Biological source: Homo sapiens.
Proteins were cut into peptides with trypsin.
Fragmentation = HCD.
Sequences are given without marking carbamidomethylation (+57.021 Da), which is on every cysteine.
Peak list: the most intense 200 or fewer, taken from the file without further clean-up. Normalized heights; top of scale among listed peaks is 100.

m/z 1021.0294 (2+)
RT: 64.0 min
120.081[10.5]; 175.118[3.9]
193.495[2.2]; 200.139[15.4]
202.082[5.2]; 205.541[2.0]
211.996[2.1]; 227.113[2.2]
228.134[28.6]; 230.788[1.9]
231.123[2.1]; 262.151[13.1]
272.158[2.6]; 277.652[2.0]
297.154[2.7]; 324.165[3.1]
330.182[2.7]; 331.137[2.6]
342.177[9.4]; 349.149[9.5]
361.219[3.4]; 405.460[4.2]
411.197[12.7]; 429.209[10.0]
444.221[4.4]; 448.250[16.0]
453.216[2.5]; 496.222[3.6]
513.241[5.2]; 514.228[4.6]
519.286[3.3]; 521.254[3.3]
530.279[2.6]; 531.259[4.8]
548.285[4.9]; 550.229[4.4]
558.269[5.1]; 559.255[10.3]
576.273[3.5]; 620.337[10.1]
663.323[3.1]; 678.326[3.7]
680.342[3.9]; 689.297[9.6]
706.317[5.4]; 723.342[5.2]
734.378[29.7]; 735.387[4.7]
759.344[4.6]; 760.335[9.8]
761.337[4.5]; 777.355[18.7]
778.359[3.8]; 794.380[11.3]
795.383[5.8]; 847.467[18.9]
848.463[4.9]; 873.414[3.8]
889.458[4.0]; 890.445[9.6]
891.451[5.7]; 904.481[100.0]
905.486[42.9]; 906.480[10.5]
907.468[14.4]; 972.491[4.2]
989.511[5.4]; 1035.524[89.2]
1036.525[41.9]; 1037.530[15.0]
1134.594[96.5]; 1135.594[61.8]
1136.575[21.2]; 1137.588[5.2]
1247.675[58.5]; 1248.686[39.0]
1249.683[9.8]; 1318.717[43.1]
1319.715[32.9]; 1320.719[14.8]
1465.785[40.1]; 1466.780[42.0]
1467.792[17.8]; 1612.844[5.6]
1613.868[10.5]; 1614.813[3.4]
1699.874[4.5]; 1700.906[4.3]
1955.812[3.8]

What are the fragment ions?
120.081 imm. F | 175.118 y1 | 200.139 a2 | 202.082 int NS | 228.134 b2 | 262.151 y2 | 324.165 b3-H2O | 331.137 int NSF-H2O | 342.177 b3 | 349.149 int NSF | 361.219 y3 | 411.197 b4-H2O | 429.209 b4 | 448.250 y4 | 496.222 int NSFF | 519.286 y5 | 548.285 a5 | 558.269 b5-H2O | 559.255 b5-NH3 | 576.273 b5 | 620.337 y6 | 706.317 b6-NH3 | 723.342 b6 | 734.378 y7 | 735.387 y7 iso1 | 777.355 b7-NH3 | 778.359 b7-NH3 iso1 | 794.380 b7 | 795.383 b7 iso1 | 847.467 y8 | 848.463 y8 iso1 | 889.458 b8-H2O | 890.445 b8-NH3 | 891.451 b8-NH3 iso1 | 904.481 y9 | 905.486 y9 iso1 | 907.468 b8 | 989.511 b9-NH3 | 1035.524 y10 | 1036.525 y10 iso1 | 1037.530 y10 iso2 | 1134.594 y11 | 1135.594 y11 iso1 | 1247.675 y12 | 1248.686 y12 iso1 | 1249.683 y12 iso2 | 1318.717 y13 | 1319.715 y13 iso1 | 1320.719 y13 iso2 | 1465.785 y14 | 1466.780 y14 iso1 | 1467.792 y14 iso2 | 1612.844 y15 | 1699.874 y16

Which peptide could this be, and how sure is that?
  NLNSFFAIVMGLNTASVSR, 99%

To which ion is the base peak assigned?
What appears at m/z 904.481 is y9, namely the last 9 residues (GLNTASVSR), charge 1+.

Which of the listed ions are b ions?
b2, b3, b4, b5, b6, b7 and b8.

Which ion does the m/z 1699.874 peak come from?
m/z 1699.874 is due to y16, that is, the last 16 residues (SFFAIVMGLNTASVSR), charge 1+.